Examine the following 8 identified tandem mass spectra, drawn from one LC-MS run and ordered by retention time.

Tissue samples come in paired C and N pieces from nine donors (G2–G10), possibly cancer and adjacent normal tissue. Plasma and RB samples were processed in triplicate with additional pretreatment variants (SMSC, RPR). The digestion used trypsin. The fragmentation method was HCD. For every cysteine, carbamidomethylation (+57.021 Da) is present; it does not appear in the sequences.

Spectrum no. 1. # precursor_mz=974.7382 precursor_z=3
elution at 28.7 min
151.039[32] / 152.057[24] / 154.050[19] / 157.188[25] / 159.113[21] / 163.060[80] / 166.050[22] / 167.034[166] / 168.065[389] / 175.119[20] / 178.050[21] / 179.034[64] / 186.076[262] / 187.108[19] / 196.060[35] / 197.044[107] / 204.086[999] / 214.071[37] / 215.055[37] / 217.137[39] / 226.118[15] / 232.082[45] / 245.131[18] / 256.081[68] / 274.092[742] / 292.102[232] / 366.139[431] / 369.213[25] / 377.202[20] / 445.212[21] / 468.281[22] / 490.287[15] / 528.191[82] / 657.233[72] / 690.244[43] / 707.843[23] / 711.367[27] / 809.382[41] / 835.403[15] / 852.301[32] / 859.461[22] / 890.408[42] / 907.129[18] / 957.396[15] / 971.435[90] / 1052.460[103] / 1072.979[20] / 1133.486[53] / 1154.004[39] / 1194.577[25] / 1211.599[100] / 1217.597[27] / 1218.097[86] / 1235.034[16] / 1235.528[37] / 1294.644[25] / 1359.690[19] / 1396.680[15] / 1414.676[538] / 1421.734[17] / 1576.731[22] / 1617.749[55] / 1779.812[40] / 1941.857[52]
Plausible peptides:
1) MLEAYN[Glycan:HexNAc3Hex5NeuAc1]LTEK [0.90]
Error: +1.6 ppm | Bonds covered: 4 of 9
Fragment ions:
151.039[32] (?) / 152.057[24] (?) / 154.050[19] (?) / 157.188[25] (?) / 159.113[21] (?) / 163.060[80] (?) / 166.050[22] (?) / 167.034[166] (?) / 168.065[389] (HexNAc-2H2O) / 175.119[20] (?) / 178.050[21] (?) / 179.034[64] (?) / 186.076[262] (HexNAc-H2O) / 187.108[19] (?) / 196.060[35] (?) / 197.044[107] (?) / 204.086[999] (HexNAc) / 214.071[37] (?) / 215.055[37] (?) / 217.137[39] (a2) / 226.118[15] (?) / 232.082[45] (?) / 245.131[18] (b2) / 256.081[68] (?) / 274.092[742] (NeuAc-H2O) / 292.102[232] (NeuAc) / 366.139[431] (HexHexNAc) / 369.213[25] (?) / 377.202[20] (y3) / 445.212[21] (b4) / 468.281[22] (?) / 490.287[15] (y4) / 528.191[82] (Hex2HexNAc) / 657.233[72] (HexHexNAcNeuAc) / 690.244[43] (?) / 707.843[23] (Y1 2+) / 711.367[27] (?) / 809.382[41] (Y2 2+) / 835.403[15] (b7) / 852.301[32] (?) / 859.461[22] (?) / 890.408[42] (Y3 2+) / 907.129[18] (?) / 957.396[15] (?) / 971.435[90] (Y4 2+) / 1052.460[103] (Y5 2+) / 1072.979[20] (?) / 1133.486[53] (?) / 1154.004[39] (?) / 1194.577[25] (?) / 1211.599[100] (Y0) / 1217.597[27] (?) / 1218.097[86] (?) / 1235.034[16] (?) / 1235.528[37] (?) / 1294.644[25] (?) / 1359.690[19] (?) / 1396.680[15] (?) / 1414.676[538] (Y1) / 1421.734[17] (?) / 1576.731[22] (?) / 1617.749[55] (Y2) / 1779.812[40] (Y3) / 1941.857[52] (Y4)

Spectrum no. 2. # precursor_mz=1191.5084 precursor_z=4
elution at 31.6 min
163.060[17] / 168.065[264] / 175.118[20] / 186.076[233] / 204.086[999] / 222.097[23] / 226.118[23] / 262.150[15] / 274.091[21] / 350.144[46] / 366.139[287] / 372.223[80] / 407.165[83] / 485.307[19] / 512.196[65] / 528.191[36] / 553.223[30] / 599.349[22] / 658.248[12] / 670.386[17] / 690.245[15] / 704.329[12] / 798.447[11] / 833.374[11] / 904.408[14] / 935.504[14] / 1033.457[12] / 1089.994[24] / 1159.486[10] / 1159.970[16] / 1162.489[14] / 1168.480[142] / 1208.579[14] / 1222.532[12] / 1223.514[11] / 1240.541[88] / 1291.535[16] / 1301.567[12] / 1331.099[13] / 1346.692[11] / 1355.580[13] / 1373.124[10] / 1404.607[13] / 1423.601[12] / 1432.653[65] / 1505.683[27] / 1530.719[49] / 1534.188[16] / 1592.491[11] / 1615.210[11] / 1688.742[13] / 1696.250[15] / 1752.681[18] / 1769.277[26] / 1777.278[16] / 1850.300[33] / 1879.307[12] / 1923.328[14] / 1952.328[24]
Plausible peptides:
1) ANDSDQGANAEIEYTFHQAPEVVR carrying about 2102 Da of N-glycan of unsettled composition [0.90]
Fragment ions:
163.060[17] (?) / 168.065[264] (HexNAc-2H2O) / 175.118[20] (y1) / 186.076[233] (HexNAc-H2O) / 204.086[999] (HexNAc) / 222.097[23] (?) / 226.118[23] (?) / 262.150[15] (?) / 274.091[21] (?) / 350.144[46] (?) / 366.139[287] (HexHexNAc) / 372.223[80] (?) / 407.165[83] (?) / 485.307[19] (?) / 512.196[65] (HexHexNAcFuc) / 528.191[36] (Hex2HexNAc) / 553.223[30] (?) / 599.349[22] (y5) / 658.248[12] (?) / 670.386[17] (y6) / 690.245[15] (?) / 704.329[12] (?) / 798.447[11] (y7) / 833.374[11] (?) / 904.408[14] (?) / 935.504[14] (y8) / 1033.457[12] (?) / 1089.994[24] (?) / 1159.486[10] (?) / 1159.970[16] (?) / 1162.489[14] (?) / 1168.480[142] (b12-H2O) / 1208.579[14] (?) / 1222.532[12] (?) / 1223.514[11] (?) / 1240.541[88] (?) / 1291.535[16] (?) / 1301.567[12] (?) / 1331.099[13] (Y0 2+) / 1346.692[11] (y11) / 1355.580[13] (?) / 1373.124[10] (?) / 1404.607[13] (?) / 1423.601[12] (?) / 1432.653[65] (Y1 2+) / 1505.683[27] (Y1+Fuc 2+) / 1530.719[49] (?) / 1534.188[16] (Y2 2+) / 1592.491[11] (?) / 1615.210[11] (Y3 2+) / 1688.742[13] (?) / 1696.250[15] (Y4 2+) / 1752.681[18] (?) / 1769.277[26] (?) / 1777.278[16] (Y5 2+) / 1850.300[33] (?) / 1879.307[12] (?) / 1923.328[14] (?) / 1952.328[24] (?)

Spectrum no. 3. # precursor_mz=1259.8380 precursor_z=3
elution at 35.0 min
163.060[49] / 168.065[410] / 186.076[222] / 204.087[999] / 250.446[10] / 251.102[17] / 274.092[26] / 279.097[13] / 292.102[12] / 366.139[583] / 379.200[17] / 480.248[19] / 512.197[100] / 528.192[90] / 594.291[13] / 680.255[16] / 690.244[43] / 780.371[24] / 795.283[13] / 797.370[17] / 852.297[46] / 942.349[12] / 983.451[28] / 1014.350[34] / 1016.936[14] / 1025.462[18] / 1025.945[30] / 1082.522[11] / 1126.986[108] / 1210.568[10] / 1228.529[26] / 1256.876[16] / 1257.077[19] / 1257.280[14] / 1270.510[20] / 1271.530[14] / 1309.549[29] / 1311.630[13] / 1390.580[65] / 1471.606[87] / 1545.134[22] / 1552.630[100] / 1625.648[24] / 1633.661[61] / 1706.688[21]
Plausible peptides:
1) DYGSQEDFTQVWNTTMK carrying about 1728 Da of N-glycan of unsettled composition [0.90]
Fragment ions:
163.060[49] (?) / 168.065[410] (HexNAc-2H2O) / 186.076[222] (HexNAc-H2O) / 204.087[999] (HexNAc) / 250.446[10] (?) / 251.102[17] (a2) / 274.092[26] (?) / 279.097[13] (b2) / 292.102[12] (?) / 366.139[583] (HexHexNAc) / 379.200[17] (y3) / 480.248[19] (y4) / 512.197[100] (HexHexNAcFuc) / 528.192[90] (Hex2HexNAc) / 594.291[13] (y5) / 680.255[16] (b6) / 690.244[43] (?) / 780.371[24] (y6) / 795.283[13] (b7) / 797.370[17] (?) / 852.297[46] (?) / 942.349[12] (b8) / 983.451[28] (?) / 1014.350[34] (?) / 1016.936[14] (?) / 1025.462[18] (?) / 1025.945[30] (?) / 1082.522[11] (?) / 1126.986[108] (Y1 2+) / 1210.568[10] (?) / 1228.529[26] (Y2 2+) / 1256.876[16] (?) / 1257.077[19] (?) / 1257.280[14] (?) / 1270.510[20] (b11) / 1271.530[14] (?) / 1309.549[29] (Y3 2+) / 1311.630[13] (?) / 1390.580[65] (Y4 2+) / 1471.606[87] (Y5 2+) / 1545.134[22] (?) / 1552.630[100] (b13-H2O) / 1625.648[24] (?) / 1633.661[61] (?) / 1706.688[21] (?)

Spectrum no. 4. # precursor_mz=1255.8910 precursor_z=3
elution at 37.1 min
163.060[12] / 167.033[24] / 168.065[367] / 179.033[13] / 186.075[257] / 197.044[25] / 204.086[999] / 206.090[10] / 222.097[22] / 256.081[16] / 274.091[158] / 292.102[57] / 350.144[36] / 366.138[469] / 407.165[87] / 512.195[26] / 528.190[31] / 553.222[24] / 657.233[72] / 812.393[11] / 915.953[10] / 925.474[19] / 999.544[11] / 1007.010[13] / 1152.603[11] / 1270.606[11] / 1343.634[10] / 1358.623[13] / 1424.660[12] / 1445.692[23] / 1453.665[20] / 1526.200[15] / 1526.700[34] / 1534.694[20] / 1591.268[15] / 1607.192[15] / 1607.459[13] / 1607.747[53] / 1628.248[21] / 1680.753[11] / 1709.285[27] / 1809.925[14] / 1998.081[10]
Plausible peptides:
1) LNDTTLQVLNTWYTK, glycosylated (about 1956 Da of glycan, composition uncertain) [0.90]
Fragment ions:
163.060[12] (?) / 167.033[24] (?) / 168.065[367] (HexNAc-2H2O) / 179.033[13] (?) / 186.075[257] (HexNAc-H2O) / 197.044[25] (?) / 204.086[999] (HexNAc) / 206.090[10] (?) / 222.097[22] (?) / 256.081[16] (?) / 274.091[158] (?) / 292.102[57] (?) / 350.144[36] (?) / 366.138[469] (HexHexNAc) / 407.165[87] (?) / 512.195[26] (HexHexNAcFuc) / 528.190[31] (Hex2HexNAc) / 553.222[24] (?) / 657.233[72] (?) / 812.393[11] (y6) / 915.953[10] (?) / 925.474[19] (y7) / 999.544[11] (?) / 1007.010[13] (Y1 2+) / 1152.603[11] (y9) / 1270.606[11] (Y4 2+) / 1343.634[10] (?) / 1358.623[13] (?) / 1424.660[12] (?) / 1445.692[23] (?) / 1453.665[20] (?) / 1526.200[15] (?) / 1526.700[34] (?) / 1534.694[20] (?) / 1591.268[15] (?) / 1607.192[15] (?) / 1607.459[13] (?) / 1607.747[53] (?) / 1628.248[21] (?) / 1680.753[11] (?) / 1709.285[27] (?) / 1809.925[14] (Y0) / 1998.081[10] (?)

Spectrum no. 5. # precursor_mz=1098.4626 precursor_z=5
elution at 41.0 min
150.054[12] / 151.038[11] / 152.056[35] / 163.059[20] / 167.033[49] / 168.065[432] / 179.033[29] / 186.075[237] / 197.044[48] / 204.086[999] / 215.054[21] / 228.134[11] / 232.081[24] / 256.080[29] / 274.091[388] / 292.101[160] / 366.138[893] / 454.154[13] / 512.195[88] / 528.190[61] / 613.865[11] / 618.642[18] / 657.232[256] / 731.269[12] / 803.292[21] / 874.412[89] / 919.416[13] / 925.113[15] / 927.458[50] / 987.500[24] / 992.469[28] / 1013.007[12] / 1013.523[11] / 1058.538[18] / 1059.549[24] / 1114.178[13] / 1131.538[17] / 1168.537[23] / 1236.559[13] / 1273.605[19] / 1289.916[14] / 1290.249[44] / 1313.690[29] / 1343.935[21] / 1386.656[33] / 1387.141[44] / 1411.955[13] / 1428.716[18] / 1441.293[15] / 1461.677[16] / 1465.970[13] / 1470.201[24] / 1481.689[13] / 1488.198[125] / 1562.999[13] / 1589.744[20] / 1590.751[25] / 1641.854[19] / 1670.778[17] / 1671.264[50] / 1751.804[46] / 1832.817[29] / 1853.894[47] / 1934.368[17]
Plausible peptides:
1) N[Glycan:HexNAc5Hex6Fuc1NeuAc2]ISDGFDGIPDNVDAALALPAHSYSGR [0.90]
Error: -0.2 ppm | Bonds covered: 7 of 26
Fragment ions:
150.054[12] (?) / 151.038[11] (?) / 152.056[35] (?) / 163.059[20] (?) / 167.033[49] (?) / 168.065[432] (HexNAc-2H2O) / 179.033[29] (?) / 186.075[237] (HexNAc-H2O) / 197.044[48] (?) / 204.086[999] (HexNAc) / 215.054[21] (?) / 228.134[11] (b2) / 232.081[24] (?) / 256.080[29] (?) / 274.091[388] (NeuAc-H2O) / 292.101[160] (NeuAc) / 366.138[893] (HexHexNAc) / 454.154[13] (?) / 512.195[88] (HexHexNAcFuc) / 528.190[61] (Hex2HexNAc) / 613.865[11] (?) / 618.642[18] (y18 3+) / 657.232[256] (HexHexNAcNeuAc) / 731.269[12] (?) / 803.292[21] (?) / 874.412[89] (y8) / 919.416[13] (b9) / 925.113[15] (?) / 927.458[50] (y18 2+) / 987.500[24] (y9) / 992.469[28] (Y1 3+) / 1013.007[12] (?) / 1013.523[11] (?) / 1058.538[18] (y10) / 1059.549[24] (?) / 1114.178[13] (Y3 3+) / 1131.538[17] (?) / 1168.537[23] (?) / 1236.559[13] (?) / 1273.605[19] (?) / 1289.916[14] (?) / 1290.249[44] (?) / 1313.690[29] (y13) / 1343.935[21] (?) / 1386.656[33] (Y0 2+) / 1387.141[44] (?) / 1411.955[13] (?) / 1428.716[18] (y14) / 1441.293[15] (?) / 1461.677[16] (?) / 1465.970[13] (?) / 1470.201[24] (?) / 1481.689[13] (?) / 1488.198[125] (Y1 2+) / 1562.999[13] (?) / 1589.744[20] (Y2 2+) / 1590.751[25] (?) / 1641.854[19] (?) / 1670.778[17] (Y3 2+) / 1671.264[50] (?) / 1751.804[46] (Y4 2+) / 1832.817[29] (Y5 2+) / 1853.894[47] (y18) / 1934.368[17] (?)

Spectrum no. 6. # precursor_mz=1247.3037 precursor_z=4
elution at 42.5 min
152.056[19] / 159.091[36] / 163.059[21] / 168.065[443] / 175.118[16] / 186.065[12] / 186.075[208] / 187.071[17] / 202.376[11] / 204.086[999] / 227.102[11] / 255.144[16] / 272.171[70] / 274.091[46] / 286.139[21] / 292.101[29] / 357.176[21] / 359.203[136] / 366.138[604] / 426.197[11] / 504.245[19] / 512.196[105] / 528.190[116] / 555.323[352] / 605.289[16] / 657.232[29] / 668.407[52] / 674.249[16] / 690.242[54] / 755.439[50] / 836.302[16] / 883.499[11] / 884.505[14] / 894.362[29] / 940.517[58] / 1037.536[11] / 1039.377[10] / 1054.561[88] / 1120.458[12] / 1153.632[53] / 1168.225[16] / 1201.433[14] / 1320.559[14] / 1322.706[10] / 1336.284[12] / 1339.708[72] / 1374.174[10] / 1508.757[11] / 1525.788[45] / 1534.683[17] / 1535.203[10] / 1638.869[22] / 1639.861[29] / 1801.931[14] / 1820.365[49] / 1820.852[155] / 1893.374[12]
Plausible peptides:
1) DAVAFTCEPEAQNTTYLWWVNGQSLPVSPR plus an N-glycan near 1550 Da; its composition is open [0.90]
Fragment ions:
152.056[19] (?) / 159.091[36] (imm W) / 163.059[21] (?) / 168.065[443] (HexNAc-2H2O) / 175.118[16] (y1) / 186.065[12] (?) / 186.075[208] (HexNAc-H2O) / 187.071[17] (b2) / 202.376[11] (?) / 204.086[999] (HexNAc) / 227.102[11] (int. EP) / 255.144[16] (y2-NH3) / 272.171[70] (y2) / 274.091[46] (?) / 286.139[21] (b3) / 292.101[29] (?) / 357.176[21] (b4) / 359.203[136] (y3) / 366.138[604] (HexHexNAc) / 426.197[11] (int. PEAQ) / 504.245[19] (b5) / 512.196[105] (HexHexNAcFuc) / 528.190[116] (Hex2HexNAc) / 555.323[352] (y5) / 605.289[16] (b6) / 657.232[29] (?) / 668.407[52] (y6) / 674.249[16] (?) / 690.242[54] (?) / 755.439[50] (y7) / 836.302[16] (?) / 883.499[11] (y8) / 884.505[14] (?) / 894.362[29] (b8) / 940.517[58] (y9) / 1037.536[11] (y10-NH3) / 1039.377[10] (?) / 1054.561[88] (y10) / 1120.458[12] (b10) / 1153.632[53] (y11) / 1168.225[16] (?) / 1201.433[14] (?) / 1320.559[14] (?) / 1322.706[10] (?) / 1336.284[12] (?) / 1339.708[72] (y12) / 1374.174[10] (?) / 1508.757[11] (y13-NH3) / 1525.788[45] (y13) / 1534.683[17] (?) / 1535.203[10] (?) / 1638.869[22] (y14) / 1639.861[29] (y14 iso1) / 1801.931[14] (y15) / 1820.365[49] (Y1 2+) / 1820.852[155] (Y1 2+ iso1) / 1893.374[12] (Y1+Fuc 2+)

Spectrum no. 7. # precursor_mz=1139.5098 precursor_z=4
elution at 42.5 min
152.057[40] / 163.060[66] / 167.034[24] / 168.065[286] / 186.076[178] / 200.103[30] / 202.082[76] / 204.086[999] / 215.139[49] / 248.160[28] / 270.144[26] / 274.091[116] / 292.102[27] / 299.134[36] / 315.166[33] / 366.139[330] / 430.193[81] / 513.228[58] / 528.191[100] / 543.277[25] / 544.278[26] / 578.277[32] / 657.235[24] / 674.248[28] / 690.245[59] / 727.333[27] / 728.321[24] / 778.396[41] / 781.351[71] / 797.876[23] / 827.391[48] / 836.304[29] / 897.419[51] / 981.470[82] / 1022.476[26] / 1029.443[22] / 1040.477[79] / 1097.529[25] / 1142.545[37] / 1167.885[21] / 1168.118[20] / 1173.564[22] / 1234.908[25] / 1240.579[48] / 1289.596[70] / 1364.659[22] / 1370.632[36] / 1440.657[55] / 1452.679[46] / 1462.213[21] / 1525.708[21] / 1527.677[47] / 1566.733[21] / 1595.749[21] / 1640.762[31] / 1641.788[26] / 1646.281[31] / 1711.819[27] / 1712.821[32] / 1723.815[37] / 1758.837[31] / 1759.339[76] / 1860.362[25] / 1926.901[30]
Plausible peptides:
1) SNLDPSNVDSLFYAAQASQALSGCEISISNETK, glycosylated (about 1038 Da of glycan, composition uncertain) [0.90]
Fragment ions:
152.057[40] (?) / 163.060[66] (?) / 167.034[24] (?) / 168.065[286] (HexNAc-2H2O) / 186.076[178] (HexNAc-H2O) / 200.103[30] (int. AQ) / 202.082[76] (b2) / 204.086[999] (HexNAc) / 215.139[49] (?) / 248.160[28] (y2) / 270.144[26] (?) / 274.091[116] (?) / 292.102[27] (?) / 299.134[36] (int. PSN) / 315.166[33] (b3) / 366.139[330] (HexHexNAc) / 430.193[81] (b4) / 513.228[58] (int. PSNVD) / 528.191[100] (Hex2HexNAc) / 543.277[25] (?) / 544.278[26] (?) / 578.277[32] (y5) / 657.235[24] (?) / 674.248[28] (?) / 690.245[59] (?) / 727.333[27] (?) / 728.321[24] (b7) / 778.396[41] (y7) / 781.351[71] (?) / 797.876[23] (?) / 827.391[48] (b8) / 836.304[29] (?) / 897.419[51] (?) / 981.470[82] (?) / 1022.476[26] (?) / 1029.443[22] (b10) / 1040.477[79] (?) / 1097.529[25] (?) / 1142.545[37] (?) / 1167.885[21] (?) / 1168.118[20] (?) / 1173.564[22] (?) / 1234.908[25] (?) / 1240.579[48] (Y1 3+) / 1289.596[70] (b12) / 1364.659[22] (?) / 1370.632[36] (?) / 1440.657[55] (?) / 1452.679[46] (?) / 1462.213[21] (?) / 1525.708[21] (?) / 1527.677[47] (?) / 1566.733[21] (?) / 1595.749[21] (?) / 1640.762[31] (?) / 1641.788[26] (?) / 1646.281[31] (?) / 1711.819[27] (?) / 1712.821[32] (?) / 1723.815[37] (y16) / 1758.837[31] (Y0 2+) / 1759.339[76] (Y0 2+ iso1) / 1860.362[25] (Y1 2+) / 1926.901[30] (?)

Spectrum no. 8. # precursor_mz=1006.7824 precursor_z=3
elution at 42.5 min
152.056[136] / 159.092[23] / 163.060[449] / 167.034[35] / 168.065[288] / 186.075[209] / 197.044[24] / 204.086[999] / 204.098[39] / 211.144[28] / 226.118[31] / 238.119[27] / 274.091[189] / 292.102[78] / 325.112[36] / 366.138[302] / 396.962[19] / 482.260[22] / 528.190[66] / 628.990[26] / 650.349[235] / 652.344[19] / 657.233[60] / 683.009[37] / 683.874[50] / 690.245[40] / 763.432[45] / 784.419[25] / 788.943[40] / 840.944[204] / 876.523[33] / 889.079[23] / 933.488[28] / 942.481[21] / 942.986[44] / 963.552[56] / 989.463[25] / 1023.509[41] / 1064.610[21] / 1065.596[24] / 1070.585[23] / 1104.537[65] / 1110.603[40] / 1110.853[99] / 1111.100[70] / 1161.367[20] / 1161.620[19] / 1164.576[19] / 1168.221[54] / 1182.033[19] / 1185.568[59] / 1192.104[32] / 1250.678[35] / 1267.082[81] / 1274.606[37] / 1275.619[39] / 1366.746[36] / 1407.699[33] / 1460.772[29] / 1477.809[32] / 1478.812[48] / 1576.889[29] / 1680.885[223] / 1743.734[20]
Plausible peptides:
1) LNWTSLLPASFTK plus an N-glycan near 1541 Da; its composition is open [0.90]
Fragment ions:
152.056[136] (?) / 159.092[23] (imm W) / 163.060[449] (?) / 167.034[35] (?) / 168.065[288] (HexNAc-2H2O) / 186.075[209] (HexNAc-H2O) / 197.044[24] (?) / 204.086[999] (HexNAc) / 204.098[39] (?) / 211.144[28] (int. LP) / 226.118[31] (?) / 238.119[27] (?) / 274.091[189] (?) / 292.102[78] (?) / 325.112[36] (?) / 366.138[302] (HexHexNAc) / 396.962[19] (?) / 482.260[22] (y4) / 528.190[66] (Hex2HexNAc) / 628.990[26] (?) / 650.349[235] (y6) / 652.344[19] (?) / 657.233[60] (?) / 683.009[37] (?) / 683.874[50] (?) / 690.245[40] (?) / 763.432[45] (y7) / 784.419[25] (?) / 788.943[40] (?) / 840.944[204] (Y1 2+) / 876.523[33] (y8) / 889.079[23] (?) / 933.488[28] (?) / 942.481[21] (Y2 2+) / 942.986[44] (Y2 2+ iso1) / 963.552[56] (y9) / 989.463[25] (?) / 1023.509[41] (Y3 2+) / 1064.610[21] (y10) / 1065.596[24] (?) / 1070.585[23] (?) / 1104.537[65] (Y4 2+) / 1110.603[40] (?) / 1110.853[99] (?) / 1111.100[70] (?) / 1161.367[20] (?) / 1161.620[19] (?) / 1164.576[19] (?) / 1168.221[54] (?) / 1182.033[19] (?) / 1185.568[59] (Y5 2+) / 1192.104[32] (?) / 1250.678[35] (y11) / 1267.082[81] (?) / 1274.606[37] (?) / 1275.619[39] (?) / 1366.746[36] (?) / 1407.699[33] (?) / 1460.772[29] (?) / 1477.809[32] (Y0) / 1478.812[48] (Y0 iso1) / 1576.889[29] (?) / 1680.885[223] (Y1) / 1743.734[20] (?)